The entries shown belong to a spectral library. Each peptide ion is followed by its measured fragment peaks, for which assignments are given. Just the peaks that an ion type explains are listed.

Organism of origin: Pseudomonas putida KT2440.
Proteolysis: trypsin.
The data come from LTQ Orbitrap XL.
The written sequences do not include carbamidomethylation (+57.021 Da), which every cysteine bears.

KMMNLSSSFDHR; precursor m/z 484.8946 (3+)
312.18 = 100 [y2+]
120.08 = 47 [immonium F]
175.12 = 38 [y1+]
748.33 = 32 [y6+]
488.20 = 31 [b4-NH3+]
835.36 = 22 [y7+]
661.30 = 19 [y5+]
505.22 = 16 [b4+]
574.27 = 14 [y4+]
110.07 = 14 [immonium H]
427.20 = 12 [y3+]
618.31 = 11 [b5+]
104.05 = 10 [immonium M]
331.16 = 3 [y5++]
Confidence: 99%